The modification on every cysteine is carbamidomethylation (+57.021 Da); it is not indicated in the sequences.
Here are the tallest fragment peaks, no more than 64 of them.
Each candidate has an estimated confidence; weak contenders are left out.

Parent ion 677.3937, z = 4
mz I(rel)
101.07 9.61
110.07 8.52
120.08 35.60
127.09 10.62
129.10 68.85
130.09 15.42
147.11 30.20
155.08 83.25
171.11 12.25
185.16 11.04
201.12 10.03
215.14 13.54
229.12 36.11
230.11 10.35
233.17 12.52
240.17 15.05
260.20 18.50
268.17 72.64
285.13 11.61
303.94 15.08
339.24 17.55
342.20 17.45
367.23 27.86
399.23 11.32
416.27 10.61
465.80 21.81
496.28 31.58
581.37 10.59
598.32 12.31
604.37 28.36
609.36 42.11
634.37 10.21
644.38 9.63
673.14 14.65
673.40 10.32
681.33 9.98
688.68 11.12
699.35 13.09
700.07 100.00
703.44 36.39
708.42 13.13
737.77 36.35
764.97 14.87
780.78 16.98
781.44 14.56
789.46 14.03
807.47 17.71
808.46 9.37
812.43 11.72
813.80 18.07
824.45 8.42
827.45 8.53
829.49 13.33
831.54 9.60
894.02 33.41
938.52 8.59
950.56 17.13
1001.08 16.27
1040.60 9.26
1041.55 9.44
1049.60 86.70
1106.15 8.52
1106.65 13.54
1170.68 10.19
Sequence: PGIVELPTLEELKVEEVKVSSAVLK, secure
Mods: none
Precursor mass error: -0.4 ppm
Bond coverage: 18 of 24
Source protein: NADH dehydrogenase [ubiquinone] 1 alpha subcomplex subunit 8 (Ndufa8, Q9DCJ5)
Position in protein: 2-26
Organism: Mus musculus
Neutral mass: 2705.546 Da
Order taken from the database: P1-G2, V14-E16, S20-V23
Ions assigned:
127.09 → a2
129.10 → y1-H2O
130.09 → y1-NH3
147.11 → y1
155.08 → b2
171.11 → int GI
201.12 → int VE-CO
215.14 → int TL
229.12 → int VE
240.17 → a3
260.20 → y2
268.17 → b3
339.24 → a4
342.20 → int IVE
367.23 → b4
399.23 → int GIVE
416.27 → y8^2+
465.80 → y9^2+
496.28 → b5
581.37 → a6
604.37 → y6
609.36 → b6
644.38 → y12^2+
673.14 → p-NH3^4+
700.07 → y19^3+
703.44 → y7
708.42 → y13^2+
737.77 → y20^3+
764.97 → y14^2+
780.78 → y21^3+
789.46 → b8-H2O
807.47 → b8
813.80 → y22^3+
829.49 → y15^2+
831.54 → y8
894.02 → y16^2+
938.52 → b17^2+
950.56 → y17^2+
1001.08 → y18^2+
1040.60 → y19-H2O^2+
1049.60 → b10
1106.15 → y20^2+
1106.65 → y20^2+ M+1
1170.68 → y21^2+

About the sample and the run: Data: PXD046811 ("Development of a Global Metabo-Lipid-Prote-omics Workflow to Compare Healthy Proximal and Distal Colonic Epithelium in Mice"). Taxonomy: Mus musculus. Sample conditions: genotype: wild type; health: healthy. Enzymatic digestion was performed using trypsin. Note that the data were acquired on Q Exactive HF-X with HCD fragmentation.